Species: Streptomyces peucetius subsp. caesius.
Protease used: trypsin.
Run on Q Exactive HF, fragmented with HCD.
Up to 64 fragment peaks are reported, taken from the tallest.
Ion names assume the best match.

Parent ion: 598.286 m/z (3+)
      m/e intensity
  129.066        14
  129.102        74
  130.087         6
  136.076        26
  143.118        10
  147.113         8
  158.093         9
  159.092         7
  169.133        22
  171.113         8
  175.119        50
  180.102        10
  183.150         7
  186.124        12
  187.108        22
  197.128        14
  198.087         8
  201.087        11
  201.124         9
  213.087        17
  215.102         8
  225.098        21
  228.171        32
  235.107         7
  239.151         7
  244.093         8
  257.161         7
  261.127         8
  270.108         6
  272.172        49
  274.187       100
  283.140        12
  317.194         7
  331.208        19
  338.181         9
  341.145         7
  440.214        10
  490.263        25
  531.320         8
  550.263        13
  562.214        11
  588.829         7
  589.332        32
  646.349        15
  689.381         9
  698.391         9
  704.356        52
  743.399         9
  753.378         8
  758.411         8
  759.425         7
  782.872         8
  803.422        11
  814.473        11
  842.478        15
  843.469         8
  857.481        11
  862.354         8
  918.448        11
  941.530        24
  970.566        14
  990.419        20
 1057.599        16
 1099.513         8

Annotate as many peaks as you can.
274.187 -> y2; 704.356 -> y6; 175.119 -> y1; 589.332 -> y5; 490.263 -> y4; 990.419 -> b10; 129.066 -> b2; 803.422 -> y7; 918.448 -> y8; 562.214 -> internal-PDSFD; 158.093 -> y1-NH3; 244.093 -> b3; 257.161 -> y2-NH3

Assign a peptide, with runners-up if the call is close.
- GADGKPDSFDVDVTDVR | near certain, 99%
Likely interfering peptide: HSLVQALDGVR (2+, m/z 597.84): 225.098 -> b2; 331.208 -> y3; 338.181 -> b3; 758.411 -> y7; 857.481 -> y8; 970.566 -> y9; 1057.599 -> y10